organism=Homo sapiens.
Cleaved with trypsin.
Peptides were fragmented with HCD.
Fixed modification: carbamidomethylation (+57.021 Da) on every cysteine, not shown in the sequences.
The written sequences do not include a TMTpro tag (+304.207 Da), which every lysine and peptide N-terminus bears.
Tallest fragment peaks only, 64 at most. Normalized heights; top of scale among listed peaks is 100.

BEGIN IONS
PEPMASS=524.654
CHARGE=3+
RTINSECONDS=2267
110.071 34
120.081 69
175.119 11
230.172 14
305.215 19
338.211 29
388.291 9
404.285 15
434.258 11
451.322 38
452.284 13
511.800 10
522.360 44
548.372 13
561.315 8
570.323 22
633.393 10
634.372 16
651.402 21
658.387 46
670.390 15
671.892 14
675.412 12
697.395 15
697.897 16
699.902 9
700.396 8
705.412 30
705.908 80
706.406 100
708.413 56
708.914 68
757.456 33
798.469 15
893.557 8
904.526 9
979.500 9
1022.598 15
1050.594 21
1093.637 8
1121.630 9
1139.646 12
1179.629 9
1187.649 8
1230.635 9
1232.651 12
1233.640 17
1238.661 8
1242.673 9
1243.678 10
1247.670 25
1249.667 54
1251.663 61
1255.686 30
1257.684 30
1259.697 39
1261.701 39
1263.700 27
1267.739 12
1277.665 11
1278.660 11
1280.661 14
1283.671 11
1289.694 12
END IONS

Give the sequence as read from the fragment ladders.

The precursor is at m/z 524.654, its charge is 3+, and its neutral mass is 1570.940 Da.

For the y series, read from the C-terminus and start from water plus a proton (19.018):
y1 451.322: +432.304 = K(+304.21)
y2 522.360: +71.038 = A
y3 651.402: +129.042 = E
y4 798.469: +147.067 = F
Remainder from the last y ion to MH+: 773.48 = a gap, not read here

The b series goes from the N-terminus, and its starting value is a proton (1.007):
b1 404.285: +403.278 = V with the terminal +304.21
b3 675.412: +271.127 = a gap (could be D + R, in either order)
b ion 1050.594: +375.182 = a gap, not read here
b ion 1121.630: +71.036 = A
Taking water and the last b ion from MH+ leaves 432.31 = K(+304.21)

Across the two ladders, b 675.412 to the complement of y 798.469: 99.07 = V

Partial sequence: V[271.127]VFEAK.

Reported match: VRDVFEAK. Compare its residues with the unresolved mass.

Gap 271.127 -> RD (271.128)
The peptide's calculated mass is 1570.933 Da.

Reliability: 0.99
Annotated peaks: 451.32: y1 +K, 522.36: y2 +A, 651.40: y3 +E, 798.47: y4 +F, 404.29: b1 +V, 675.41: b3 +RD, 338.21: b3(2+), 1050.59: b6 +VFE, 1121.63: b7 +A, 561.32: b7(2+), 633.39: y3-H2O, 634.37: y3-NH3, 658.39: b3-NH3, 757.46: b4-NH3, 904.53: b5-NH3, 1022.60: a6, 1093.64: a7, 120.08: imm F, 305.22: cleaved tag